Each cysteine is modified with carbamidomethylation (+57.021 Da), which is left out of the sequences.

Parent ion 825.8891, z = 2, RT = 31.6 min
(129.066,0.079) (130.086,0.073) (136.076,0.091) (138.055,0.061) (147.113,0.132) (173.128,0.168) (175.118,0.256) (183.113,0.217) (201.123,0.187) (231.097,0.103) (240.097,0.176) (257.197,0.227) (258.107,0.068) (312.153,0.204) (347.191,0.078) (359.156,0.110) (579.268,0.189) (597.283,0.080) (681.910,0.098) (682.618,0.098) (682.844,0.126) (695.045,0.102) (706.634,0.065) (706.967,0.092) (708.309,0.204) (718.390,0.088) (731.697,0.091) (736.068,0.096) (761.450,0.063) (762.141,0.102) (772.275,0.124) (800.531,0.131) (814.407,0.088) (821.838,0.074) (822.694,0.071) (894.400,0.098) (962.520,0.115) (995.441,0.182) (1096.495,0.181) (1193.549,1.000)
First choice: VTEQPTTSVESEESK (secure, 99%)
Formula: C67H111N17O31
Share of listed intensity explained: 58%
Bond coverage: 8 of 14
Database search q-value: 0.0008
Protein: LLGL domain-containing protein (A0A5K4FD99)
Position in protein: 929-943
Peptide ends: one end was not made by the enzyme
Interpreted peaks:
(129.066,0.079)[?] (130.086,0.073)[y1-NH3] (136.076,0.091)[?] (138.055,0.061)[?] (147.113,0.132)[y1] (173.128,0.168)[a2] (175.118,0.256)[?] (183.113,0.217)[b2-H2O] (201.123,0.187)[b2] (231.097,0.103)[internal TE] (240.097,0.176)[internal EQ-H2O] (257.197,0.227)[?] (258.107,0.068)[internal EQ] (312.153,0.204)[b3-H2O] (347.191,0.078)[?] (359.156,0.110)[internal TEQ] (579.268,0.189)[y5] (597.283,0.080)[y11^2+] (681.910,0.098)[?] (682.618,0.098)[?] (682.844,0.126)[?] (695.045,0.102)[?] (706.634,0.065)[?] (706.967,0.092)[?] (708.309,0.204)[y6] (718.390,0.088)[?] (731.697,0.091)[?] (736.068,0.096)[?] (761.450,0.063)[?] (762.141,0.102)[?] (772.275,0.124)[?] (800.531,0.131)[?] (814.407,0.088)[?] (821.838,0.074)[?] (822.694,0.071)[?] (894.400,0.098)[y8] (962.520,0.115)[?] (995.441,0.182)[y9] (1096.495,0.181)[y10] (1193.549,1.000)[y11]

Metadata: Source organism: Schistosoma mansoni. Sample conditions: material: male posterior third (back end); time: adult, 45 days after mouse infection; sex: male. The digest was prepared with trypsin.